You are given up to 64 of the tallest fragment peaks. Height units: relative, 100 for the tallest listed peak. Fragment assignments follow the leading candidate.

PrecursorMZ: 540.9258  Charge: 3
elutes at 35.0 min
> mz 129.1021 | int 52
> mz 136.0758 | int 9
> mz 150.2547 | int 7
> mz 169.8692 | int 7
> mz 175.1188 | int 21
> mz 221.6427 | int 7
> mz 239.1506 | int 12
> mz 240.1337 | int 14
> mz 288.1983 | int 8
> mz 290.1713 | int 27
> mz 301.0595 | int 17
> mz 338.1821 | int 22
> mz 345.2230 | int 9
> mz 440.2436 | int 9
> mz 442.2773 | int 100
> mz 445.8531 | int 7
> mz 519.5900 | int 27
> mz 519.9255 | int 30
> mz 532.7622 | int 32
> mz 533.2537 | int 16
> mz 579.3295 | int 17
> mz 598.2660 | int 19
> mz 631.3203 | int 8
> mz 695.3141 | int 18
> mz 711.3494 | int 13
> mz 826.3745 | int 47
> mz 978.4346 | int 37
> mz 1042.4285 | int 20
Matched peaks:
ion	m/z
y1+ +R	175.1188
y3+ +VA	345.2230
y4+ +P	442.2773
y4++	221.6427
y5+ +H	579.3295
y5++	290.1713
b5+	695.3141
b6+ +M	826.3745
b8+ +TD	1042.4285
b5-CH4SO+	631.3203
b8-CH4SO+	978.4346
prec-CH4SO+++	519.5900
Imm-Y	136.0758
prec-CH4SO+++ isotope	519.9255
Top candidate: M(+15.99)RVYEMTDHPVAR
Assignment confidence: strong, 95%
Alternatives: MRVYEM(+15.99)TDHPVAR, very weak, 5%
Same sequence; the site is what is uncertain.
Molecular formula: C68H109N21O21S2; Monoisotopic mass: 1619.7548 Da; Precursor error: +0.5 ppm; Matched intensity: 62%; Cleavages seen: 6 of 12; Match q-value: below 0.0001; From protein: Manganese (Mn) catalase (BATR1942_04810, A0ABM5LVJ7)

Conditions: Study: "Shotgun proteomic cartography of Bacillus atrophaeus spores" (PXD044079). The sample derives from Bacillus atrophaeus ATCC 9372. Sample conditions: strain: ATCC 9372; material: spores; extract: SDS-PAGE single band, trypsin digest. Cleaved with trypsin. Instrument | Q Exactive HF.